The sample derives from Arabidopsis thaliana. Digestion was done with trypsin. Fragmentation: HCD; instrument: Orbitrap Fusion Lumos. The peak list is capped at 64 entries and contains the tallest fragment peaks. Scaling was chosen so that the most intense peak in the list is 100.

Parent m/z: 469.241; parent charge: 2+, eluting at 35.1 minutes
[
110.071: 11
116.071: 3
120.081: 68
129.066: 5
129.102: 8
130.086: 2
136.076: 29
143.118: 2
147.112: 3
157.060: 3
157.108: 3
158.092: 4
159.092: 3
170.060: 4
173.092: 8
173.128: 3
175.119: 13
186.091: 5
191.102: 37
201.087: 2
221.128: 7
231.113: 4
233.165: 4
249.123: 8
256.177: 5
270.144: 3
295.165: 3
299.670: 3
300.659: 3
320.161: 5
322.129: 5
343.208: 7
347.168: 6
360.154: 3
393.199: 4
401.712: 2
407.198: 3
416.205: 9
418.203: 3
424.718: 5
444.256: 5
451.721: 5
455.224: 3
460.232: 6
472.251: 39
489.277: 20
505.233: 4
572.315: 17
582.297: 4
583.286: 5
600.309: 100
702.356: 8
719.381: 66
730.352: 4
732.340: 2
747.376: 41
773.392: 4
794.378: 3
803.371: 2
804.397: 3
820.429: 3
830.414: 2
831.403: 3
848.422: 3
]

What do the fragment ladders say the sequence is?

The precursor, m/z 469.241 with charge state 2+, has neutral mass 936.467 Da.

b ladder, read from the N-terminal end, beginning with a proton (1.007):
b2 256.177: +255.170 = a gap that fits R + V (order open)
b3 343.208: +87.031 = S
b4 472.251: +129.043 = E
b5 600.309: +128.058 = Q
b6 747.376: +147.067 = F
b7 848.422: +101.046 = T
How far from the last b ion to MH+ minus water? 71.04 = A

Result: [gap 255.170]SEQFTA, incomplete where a mass is shown.

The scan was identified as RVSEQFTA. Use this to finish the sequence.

255.170 Da is RV, whose residues add up to 255.170.
The peptide's calculated mass is 936.466 Da.

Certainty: high
Fragment annotation:
* 191.102 = y2
* 256.177 = b2
* 343.208 = b3
* 472.251 = b4
* 600.309 = b5
* 300.659 = b5++
* 747.376 = b6
* 848.422 = b7
* 424.718 = b7++
* 173.092 = y2-H2O
* 320.161 = y3-H2O
* 455.224 = b4-NH3
* 582.297 = b5-H2O
* 583.286 = b5-NH3
* 730.352 = b6-NH3
* 830.414 = b7-H2O
* 831.403 = b7-NH3
* 416.205 = b7-NH3++
* 444.256 = a4
* 572.315 = a5
* 719.381 = a6
* 820.429 = a7
* 460.232 = precursor-H2O++
* 221.128 = internal FT-CO
* 231.113 = internal FT-H2O
* 249.123 = internal FT
* 120.081 = imm(F)